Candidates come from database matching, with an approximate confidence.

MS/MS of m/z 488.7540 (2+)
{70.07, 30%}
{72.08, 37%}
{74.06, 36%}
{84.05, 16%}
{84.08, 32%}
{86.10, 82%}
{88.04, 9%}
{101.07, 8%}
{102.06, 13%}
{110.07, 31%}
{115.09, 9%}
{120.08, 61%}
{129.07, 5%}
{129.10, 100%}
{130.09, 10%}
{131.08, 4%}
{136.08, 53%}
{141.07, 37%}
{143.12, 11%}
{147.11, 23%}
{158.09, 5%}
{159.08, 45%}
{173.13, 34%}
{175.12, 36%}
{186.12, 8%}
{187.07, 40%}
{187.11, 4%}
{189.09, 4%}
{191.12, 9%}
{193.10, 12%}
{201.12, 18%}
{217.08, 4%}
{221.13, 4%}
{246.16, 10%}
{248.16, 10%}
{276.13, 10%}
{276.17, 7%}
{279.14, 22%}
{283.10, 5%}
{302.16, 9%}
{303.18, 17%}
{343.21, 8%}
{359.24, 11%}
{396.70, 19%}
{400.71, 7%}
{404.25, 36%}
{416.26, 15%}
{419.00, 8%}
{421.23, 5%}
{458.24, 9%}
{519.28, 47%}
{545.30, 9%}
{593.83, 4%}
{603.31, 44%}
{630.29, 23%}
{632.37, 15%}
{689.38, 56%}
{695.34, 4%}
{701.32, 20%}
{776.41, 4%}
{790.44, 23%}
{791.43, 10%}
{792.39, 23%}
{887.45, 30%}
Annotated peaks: 147.11 [y1 +K] | 248.16 [y2 +T] | 404.25 [y4 +VG] | 519.28 [y5 +D] | 632.37 [y6 +I] | 689.38 [y7 +G] | 790.44 [y8 +T] | 187.07 [b2 +AD] | 129.10 [y1-H2O] | 130.09 [y1-NH3] | 887.45 [y9-H2O] | 159.08 [a2] | 72.08 [imm(V)] | 74.06 [imm(T)] | 84.08 [imm(K-NH3)] | 86.10 [imm(L/I)] | 88.04 [imm(D)]
Ranked matches:
* ADTGIDVGTK	fairly confident
Modifications: none | Elemental formula: C40H69N11O17 | Monoisotopic mass: 975.4873 Da | Mass error: +6.3 ppm | Matched intensity: 47% | Bonds covered: 7 of 9 | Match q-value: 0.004 | Stretches of unproven order: A1-D2, V7-G8

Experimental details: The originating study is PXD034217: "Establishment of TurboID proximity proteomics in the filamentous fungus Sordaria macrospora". The sample was prepared from Sordaria macrospora. Experimental condition: material: mycelium; medium: Sordaria Westergaard's medium with 50 nM biotin and 40 mg/L arginine; time: 4 days growth; treatment: biotin boost 10 µM, 30 min; extract: biotin affinity purification (Strep-Tactin). The sample was digested using trypsin. The data come from Q Exactive HF. Where isotope peaks gave a fragment's charge, it was converted to its singly charged m/z.